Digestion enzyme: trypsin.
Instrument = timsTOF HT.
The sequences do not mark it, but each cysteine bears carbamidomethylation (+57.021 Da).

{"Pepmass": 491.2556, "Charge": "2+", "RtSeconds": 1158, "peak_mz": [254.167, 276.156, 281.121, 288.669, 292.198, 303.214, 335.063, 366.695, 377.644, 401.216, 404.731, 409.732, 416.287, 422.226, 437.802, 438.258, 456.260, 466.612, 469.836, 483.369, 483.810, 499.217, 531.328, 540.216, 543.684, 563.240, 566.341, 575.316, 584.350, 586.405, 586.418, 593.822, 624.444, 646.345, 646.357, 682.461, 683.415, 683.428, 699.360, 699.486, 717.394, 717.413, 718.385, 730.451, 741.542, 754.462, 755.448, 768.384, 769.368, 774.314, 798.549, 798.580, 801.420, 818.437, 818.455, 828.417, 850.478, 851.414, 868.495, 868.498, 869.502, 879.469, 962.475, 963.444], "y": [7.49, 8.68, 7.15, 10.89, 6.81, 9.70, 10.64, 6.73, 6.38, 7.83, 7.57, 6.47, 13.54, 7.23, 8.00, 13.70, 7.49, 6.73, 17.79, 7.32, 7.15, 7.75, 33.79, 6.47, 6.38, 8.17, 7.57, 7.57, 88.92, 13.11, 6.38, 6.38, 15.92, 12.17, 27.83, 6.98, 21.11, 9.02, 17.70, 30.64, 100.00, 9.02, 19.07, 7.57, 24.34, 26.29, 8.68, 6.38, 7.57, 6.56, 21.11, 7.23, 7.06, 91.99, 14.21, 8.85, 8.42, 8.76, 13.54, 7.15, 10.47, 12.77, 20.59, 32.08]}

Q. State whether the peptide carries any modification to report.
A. No reportable modification.

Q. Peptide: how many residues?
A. 8 amino acid residues.

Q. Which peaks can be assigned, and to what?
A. {"303.214": "y(2) +KR", "531.328": "y(4) +DL", "646.357": "y(5) +D", "717.394": "y(6) +A", "818.437": "y(7) +T", "801.420": "y(7)-17"}

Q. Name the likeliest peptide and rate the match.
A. YTADDLKR
How sure: 99%

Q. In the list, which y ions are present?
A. y2, y4, y5, y6 and y7.

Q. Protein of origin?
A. Insulinase family protein (D1632_17965, A0A3M7L9G8), residues 366 to 373.

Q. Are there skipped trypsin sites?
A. The count is 1, after K7.